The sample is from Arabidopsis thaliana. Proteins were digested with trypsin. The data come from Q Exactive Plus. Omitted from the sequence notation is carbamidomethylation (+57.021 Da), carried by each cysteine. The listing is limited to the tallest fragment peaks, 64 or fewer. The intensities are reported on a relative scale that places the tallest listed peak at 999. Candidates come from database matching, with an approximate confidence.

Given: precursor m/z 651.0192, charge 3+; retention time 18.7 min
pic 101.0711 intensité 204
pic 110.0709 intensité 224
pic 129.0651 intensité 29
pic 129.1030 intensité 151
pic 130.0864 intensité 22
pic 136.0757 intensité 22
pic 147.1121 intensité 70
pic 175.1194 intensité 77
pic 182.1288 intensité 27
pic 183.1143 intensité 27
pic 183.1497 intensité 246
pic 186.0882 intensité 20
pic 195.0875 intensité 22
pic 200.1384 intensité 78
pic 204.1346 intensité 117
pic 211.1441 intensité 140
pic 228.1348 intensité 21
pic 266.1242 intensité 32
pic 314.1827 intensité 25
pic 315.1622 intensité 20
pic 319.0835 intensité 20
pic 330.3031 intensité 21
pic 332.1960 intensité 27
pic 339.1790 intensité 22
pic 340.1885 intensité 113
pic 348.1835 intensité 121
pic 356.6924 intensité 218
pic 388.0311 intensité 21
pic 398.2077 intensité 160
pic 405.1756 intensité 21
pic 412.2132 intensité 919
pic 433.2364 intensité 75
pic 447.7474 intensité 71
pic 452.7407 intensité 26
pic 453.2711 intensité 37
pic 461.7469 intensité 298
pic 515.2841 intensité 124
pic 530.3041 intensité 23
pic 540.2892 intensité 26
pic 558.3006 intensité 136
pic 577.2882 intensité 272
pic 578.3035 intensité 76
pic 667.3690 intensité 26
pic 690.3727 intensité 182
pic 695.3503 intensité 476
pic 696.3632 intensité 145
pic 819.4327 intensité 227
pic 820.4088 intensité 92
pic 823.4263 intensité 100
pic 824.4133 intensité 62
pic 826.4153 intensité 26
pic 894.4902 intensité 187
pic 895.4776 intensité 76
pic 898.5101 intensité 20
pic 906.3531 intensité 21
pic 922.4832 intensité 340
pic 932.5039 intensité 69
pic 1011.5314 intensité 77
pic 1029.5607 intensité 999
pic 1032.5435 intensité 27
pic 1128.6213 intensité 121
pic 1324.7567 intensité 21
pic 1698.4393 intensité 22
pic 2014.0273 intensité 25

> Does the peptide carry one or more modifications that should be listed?
No.

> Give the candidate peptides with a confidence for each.
1) RVGGSTHQVPIEIGSTQGK (99%)

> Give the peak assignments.
y1 at 147.1121, y2 at 204.1346, y3 at 332.1960, y4 at 433.2364, y6 at 577.2882, y7 at 690.3727, y8 at 819.4327, y9 at 932.5039, y10 at 1029.5607, y10 2+ at 515.2841, y11 at 1128.6213, b6 at 558.3006, b7 at 695.3503, b7 2+ at 348.1835, b8 at 823.4263, b8 2+ at 412.2132, b9 at 922.4832, b9 2+ at 461.7469, y1-H2O at 129.1030, y1-NH3 at 130.0864, y3-H2O at 314.1827, y3-NH3 at 315.1622, y10-H2O at 1011.5314, b6-H2O at 540.2892, b7-H2O 2+ at 339.1790, b9-H2O 2+ at 452.7407, a6 at 530.3041, a7 at 667.3690, a9 at 894.4902, int(PI-CO) at 183.1497, int(QG) at 186.0882, int(QV-CO) at 200.1384, int(PI) at 211.1441, int(QV) at 228.1348, int(HQ) at 266.1242, int(PIE) at 340.1885, int(PIEI) at 453.2711, immonium Q at 101.0711, immonium H at 110.0709